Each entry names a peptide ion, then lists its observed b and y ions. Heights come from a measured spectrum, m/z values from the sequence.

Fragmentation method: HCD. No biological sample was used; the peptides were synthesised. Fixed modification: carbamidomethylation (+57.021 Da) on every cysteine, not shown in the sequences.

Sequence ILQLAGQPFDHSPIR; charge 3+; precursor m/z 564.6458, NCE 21
227.175 3899 (b2)
355.234 3798 (b3)
468.318 1000 (b4)
472.288 100 (y4)
484.751 2500 (y8^2+)
539.355 1100 (b5)
548.780 300 (y9^2+)
577.291 6401 (y10^2+)
609.347 100 (y5)
612.810 7900 (y11^2+)
669.352 9398 (y12^2+)
724.374 900 (y6)
733.381 9999 (y13^2+)
789.923 1200 (y14^2+)
968.495 500 (y8)

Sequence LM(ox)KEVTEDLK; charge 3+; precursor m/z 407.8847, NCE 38
147.113 9999 (y1)
195.114 800 (b3^2+)
260.197 9101 (y2)
261.127 900 (b2)
375.224 2400 (y3)
389.222 400 (b3)
504.266 1999 (y4)
518.264 1100 (b4)
605.314 2500 (y5)
704.383 800 (y6)
833.425 1200 (y7)

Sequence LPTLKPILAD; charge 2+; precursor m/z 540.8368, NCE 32
134.045 2300 (y1)
205.082 5297 (y2)
211.144 3999 (b2)
312.192 1200 (b3)
318.166 700 (y3)
382.257 1500 (b7^2+)
438.799 900 (b8^2+)
474.318 600 (b9^2+)
484.295 9999 (y9^2+)
528.303 3100 (y5)
553.371 1400 (b5)
650.424 1100 (b6)
656.398 1800 (y6)
763.508 3899 (b7)
769.482 1700 (y7)
870.529 4399 (y8)
876.592 1899 (b8)
967.582 1800 (y9)

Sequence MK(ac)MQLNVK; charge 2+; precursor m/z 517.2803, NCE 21
147.113 1100 (y1)
246.181 400 (y2)
302.153 5898 (b2)
360.224 800 (y3)
433.194 1100 (b3)
451.760 2500 (y7^2+)
473.308 800 (y4)
561.252 500 (b4)
601.367 1800 (y5)
674.336 400 (b5)
732.407 9999 (y6)
788.379 300 (b6)
887.448 800 (b7)
902.513 1600 (y7)

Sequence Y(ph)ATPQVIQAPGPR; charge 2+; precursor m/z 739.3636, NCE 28
315.074 600 (b2)
329.193 100 (y3)
416.122 1200 (b3)
426.246 1700 (y4)
483.280 100 (y9^2+)
497.283 1100 (y5)
531.806 9999 (y10^2+)
582.330 1400 (y11^2+)
625.342 1600 (y6)
641.233 100 (b5)
738.426 3300 (y7)
740.302 400 (b6)
837.494 2500 (y8)
853.386 200 (b7)
965.553 600 (y9)
1052.481 200 (b9)
1062.605 3401 (y10)